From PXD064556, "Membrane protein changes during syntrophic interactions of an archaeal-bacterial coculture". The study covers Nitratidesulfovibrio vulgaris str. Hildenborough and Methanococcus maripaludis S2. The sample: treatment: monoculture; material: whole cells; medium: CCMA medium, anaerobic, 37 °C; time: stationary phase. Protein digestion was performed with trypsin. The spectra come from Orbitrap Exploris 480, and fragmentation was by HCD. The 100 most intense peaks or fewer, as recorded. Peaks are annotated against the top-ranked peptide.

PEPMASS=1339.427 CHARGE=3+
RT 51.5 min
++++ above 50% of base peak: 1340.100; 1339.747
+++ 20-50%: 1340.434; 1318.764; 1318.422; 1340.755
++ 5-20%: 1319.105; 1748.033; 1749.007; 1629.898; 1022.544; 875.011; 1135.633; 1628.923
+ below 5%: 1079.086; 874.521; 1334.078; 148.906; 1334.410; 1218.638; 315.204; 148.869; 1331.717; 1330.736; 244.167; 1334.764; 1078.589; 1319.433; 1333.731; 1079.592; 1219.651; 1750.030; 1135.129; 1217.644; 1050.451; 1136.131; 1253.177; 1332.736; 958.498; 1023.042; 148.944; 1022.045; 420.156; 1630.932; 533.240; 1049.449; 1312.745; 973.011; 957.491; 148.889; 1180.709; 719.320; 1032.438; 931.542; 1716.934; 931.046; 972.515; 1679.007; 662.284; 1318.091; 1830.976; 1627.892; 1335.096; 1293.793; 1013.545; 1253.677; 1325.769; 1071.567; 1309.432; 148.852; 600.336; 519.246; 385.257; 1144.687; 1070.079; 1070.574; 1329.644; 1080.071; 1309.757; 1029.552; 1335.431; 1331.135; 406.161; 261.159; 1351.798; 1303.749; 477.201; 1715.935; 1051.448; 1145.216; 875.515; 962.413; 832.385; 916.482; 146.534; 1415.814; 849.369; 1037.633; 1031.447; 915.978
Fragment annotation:
- 385.257: y3 +PLR
- 1180.709: y10
- 1293.793: y11 +L
- 1748.033: y15
- 874.521: y15 2+
- 931.046: y16 2+ +I
- 420.156: b4
- 533.240: b5 +I
- 662.284: b6 +E
- 832.385: b8 +GL
- 915.978: b17 2+
- 972.515: b18 2+ +I
- 1022.045: b19 2+ +V
- 1078.589: b20 2+ +I
- 1135.129: b21 2+ +I
- 1013.545: b19-NH3 2+
- 1070.079: b20-NH3 2+
- 1318.091: parent-CH4SO 3+
- 916.482: b17 2+ isotope
- 931.542: y16 2+ isotope
- 973.011: b18 2+ isotope
- 1079.086: b20 2+ isotope
- 1079.592: b20 2+ 2nd isotope
- 1135.633: b21 2+ isotope
- 1136.131: b21 2+ 2nd isotope
Proposed peptide: M[+15.9949]SNAIEGLNKLKEVADTIVIIPNDKLLEIVQNVPLR
Assignment confidence: 90%
Molecular formula: C178H307N47O55S; Backbone bonds with an ion: 12 of 35; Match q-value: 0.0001; Species: Methanococcus maripaludis; Measured neutral mass: 4015.259 Da; Residues the ladder does not order: M1-A4, G7-L8, N9-T17, P22-K25, L27-V33, P34-R36
Probable co-eluting peptide: IFEEAEENSPSIIFIDEIDAVAPK, charge 2, m/z 1338.68; its peaks: y2 244.167, b2 261.159, y3 315.204, b4 519.246, y6 600.336, y9 957.491, b8 962.413, b9 1049.449, y10 1070.574, y11 1217.644, y12 1330.736, y15 1627.892